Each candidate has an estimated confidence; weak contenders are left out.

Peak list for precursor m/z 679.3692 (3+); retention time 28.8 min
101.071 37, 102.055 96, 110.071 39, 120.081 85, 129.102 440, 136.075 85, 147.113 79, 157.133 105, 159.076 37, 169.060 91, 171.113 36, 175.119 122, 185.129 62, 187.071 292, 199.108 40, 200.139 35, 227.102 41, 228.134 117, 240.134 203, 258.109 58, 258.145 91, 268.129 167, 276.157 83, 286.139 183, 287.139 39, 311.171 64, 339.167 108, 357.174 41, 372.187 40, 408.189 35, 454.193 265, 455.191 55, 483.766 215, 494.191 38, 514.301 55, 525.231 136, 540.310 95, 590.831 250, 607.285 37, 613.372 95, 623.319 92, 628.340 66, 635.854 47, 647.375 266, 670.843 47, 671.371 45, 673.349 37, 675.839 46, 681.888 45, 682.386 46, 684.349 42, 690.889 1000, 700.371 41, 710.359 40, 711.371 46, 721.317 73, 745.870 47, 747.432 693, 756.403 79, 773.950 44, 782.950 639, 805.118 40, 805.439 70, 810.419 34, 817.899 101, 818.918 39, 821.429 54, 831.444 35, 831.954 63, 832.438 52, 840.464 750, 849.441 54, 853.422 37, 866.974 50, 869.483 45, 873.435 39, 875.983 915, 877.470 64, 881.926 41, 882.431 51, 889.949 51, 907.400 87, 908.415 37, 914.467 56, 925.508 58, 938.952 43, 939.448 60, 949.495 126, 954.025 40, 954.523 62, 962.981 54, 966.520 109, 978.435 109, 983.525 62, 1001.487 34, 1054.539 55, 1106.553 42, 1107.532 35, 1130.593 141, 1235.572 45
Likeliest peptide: EGVADALSLTIPTGSGVHRR - very high, 99%
Modifications: none
Error: +2.3 ppm
Order not fixed by the main ion series: P12-R19
Explained peaks: 102.06 a1 | 110.07 immonium H | 157.13 internal-AL-28 | 159.08 a2 | 169.06 b2-18 | 171.11 internal-VA | 175.12 y1 | 185.13 internal-AL | 187.07 b2 | 199.11 internal-PT | 228.13 internal-GVA | 258.11 internal-ADA | 258.15 a3 | 268.13 b3-18 | 286.14 b3 | 339.17 b4-18 | 357.17 b4 | 454.19 b5-18 | 483.77 y9(2+) | 525.23 b6-18 | 540.31 y10(2+) | 590.83 y11(2+) | 647.38 y12(2+) | 681.89 y13-18(2+) | 682.39 y13-18(2+) iso1 | 690.89 y13(2+) | 747.43 y14(2+) | 773.95 y15-18(2+) | 782.95 y15(2+) | 831.95 y16-17(2+) | 840.46 y16(2+) | 866.97 y17-18(2+) | 875.98 y17(2+) | 925.51 y18(2+) | 949.50 y9-17 | 954.03 y19(2+) | 954.52 y19(2+) iso1 | 966.52 y9

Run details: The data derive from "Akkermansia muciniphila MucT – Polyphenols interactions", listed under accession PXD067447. Organism of origin: Akkermansia muciniphila ATCC BAA-835. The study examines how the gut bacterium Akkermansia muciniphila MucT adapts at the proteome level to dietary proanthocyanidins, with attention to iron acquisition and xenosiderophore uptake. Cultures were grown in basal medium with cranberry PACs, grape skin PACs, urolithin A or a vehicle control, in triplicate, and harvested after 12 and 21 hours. Sample details: strain: MucT (ATCC BAA-835); material: cells; medium: basal medium; treatment: vehicle control; time: 12 h. Digest: trypsin. Peptides were fragmented with HCD and the spectra were recorded on Orbitrap Exploris 480.